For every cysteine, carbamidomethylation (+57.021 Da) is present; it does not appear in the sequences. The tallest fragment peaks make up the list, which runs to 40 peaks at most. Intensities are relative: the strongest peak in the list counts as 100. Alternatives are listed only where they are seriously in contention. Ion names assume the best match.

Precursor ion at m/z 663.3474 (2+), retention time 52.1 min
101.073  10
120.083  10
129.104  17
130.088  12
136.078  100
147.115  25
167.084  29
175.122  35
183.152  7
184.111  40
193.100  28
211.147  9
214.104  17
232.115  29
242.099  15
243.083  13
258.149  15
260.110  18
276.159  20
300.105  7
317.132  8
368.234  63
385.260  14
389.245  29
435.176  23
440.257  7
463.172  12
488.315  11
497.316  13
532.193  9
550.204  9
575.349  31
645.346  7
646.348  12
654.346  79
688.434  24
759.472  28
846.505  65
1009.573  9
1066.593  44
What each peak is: {"147.115": "y1+ +K", "276.159": "y2+ +E", "389.245": "y3+ +L", "488.315": "y4+ +V", "575.349": "y5+ +S", "688.434": "y6+ +L", "759.472": "y7+ +A", "846.505": "y8+ +S", "1009.573": "y9+ +Y", "1066.593": "y10+ +G", "260.110": "b2+ +QM", "317.132": "b3+ +G", "129.104": "y1-H2O+", "130.088": "y1-NH3+", "258.149": "y2-H2O+", "242.099": "b2-H2O+", "243.083": "b2-NH3+", "300.105": "b3-NH3+", "463.172": "b4-NH3+", "550.204": "b5-NH3+", "101.073": "a1+", "232.115": "a2+", "654.346": "parent-H2O++", "136.078": "imm(Y)"}
Best hit: QMGYSALSVLEK - 90%
Elemental formula: C58H96N14O19S | Error: +8.0 ppm | Protein: Beta-ketoacyl-[acyl-carrier-protein] synthase III (fabH, A0A1D2KCR8) | Location: 212-223 | Organism: Brochothrix thermosphacta | Neutral mass: 1324.680 Da | Order not shown by the fragments: Q1-M2

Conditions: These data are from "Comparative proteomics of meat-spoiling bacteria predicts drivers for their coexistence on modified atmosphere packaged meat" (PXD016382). The sample: material: bacterial cells; medium: meat simulation medium; time: exponential growth phase. Proteolytic enzyme: trypsin. Setup: Q Exactive HF-X, HCD.